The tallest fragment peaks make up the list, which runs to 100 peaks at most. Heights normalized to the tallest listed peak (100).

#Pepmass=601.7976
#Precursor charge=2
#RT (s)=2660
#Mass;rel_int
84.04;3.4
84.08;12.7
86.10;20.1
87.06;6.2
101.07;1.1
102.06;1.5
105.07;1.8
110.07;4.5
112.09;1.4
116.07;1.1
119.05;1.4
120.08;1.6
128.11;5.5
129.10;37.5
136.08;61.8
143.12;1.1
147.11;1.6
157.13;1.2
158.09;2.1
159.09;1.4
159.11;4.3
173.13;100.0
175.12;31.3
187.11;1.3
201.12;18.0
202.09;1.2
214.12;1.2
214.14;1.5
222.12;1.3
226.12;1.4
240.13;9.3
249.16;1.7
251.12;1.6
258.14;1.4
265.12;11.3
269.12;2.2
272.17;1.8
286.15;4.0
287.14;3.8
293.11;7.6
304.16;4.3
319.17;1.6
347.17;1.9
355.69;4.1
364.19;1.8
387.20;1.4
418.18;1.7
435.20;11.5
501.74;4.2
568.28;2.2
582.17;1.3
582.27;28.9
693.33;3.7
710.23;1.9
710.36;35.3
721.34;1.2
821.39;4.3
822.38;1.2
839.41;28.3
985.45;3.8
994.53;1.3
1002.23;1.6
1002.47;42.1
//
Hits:
  SIYEKFMER, high, 99%
Molecular formula: C54H83N13O16S
Explained intensity: 83%
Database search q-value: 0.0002
Order taken from the database: S1-I2
Identified fragments: 84.04 (immonium E-18), 84.08 (immonium K-17), 86.10 (immonium L/I), 102.06 (immonium E), 112.09 (immonium R-17), 120.08 (immonium F), 136.08 (immonium Y), 158.09 (y1-17), 173.13 (a2), 175.12 (y1), 201.12 (b2), 240.13 (int. EK-18), 258.14 (int. EK), 265.12 (int. YE-28), 286.15 (y2-18), 287.14 (y2-17), 293.11 (int. YE), 304.16 (y2), 347.17 (y5-17^2), 355.69 (y5^2), 364.19 (b3), 418.18 (y3-17), 435.20 (y3), 501.74 (y7^2), 568.28 (int. YEKF), 582.27 (y4), 693.33 (y5-17), 710.36 (y5), 821.39 (y6-18), 822.38 (y6-17), 839.41 (y6), 985.45 (y7-17), 1002.47 (y7)

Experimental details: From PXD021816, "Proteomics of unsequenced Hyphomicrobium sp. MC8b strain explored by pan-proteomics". The sample under study is from Hyphomicrobium sp. MC8b. Recorded for this sample: strain: MC8b; material: cells; medium: mineral minimal medium; time: exponential phase; genome: PRJEB40967. Digestion of the proteins employed trypsin. Spectrometer: Q Exactive HF.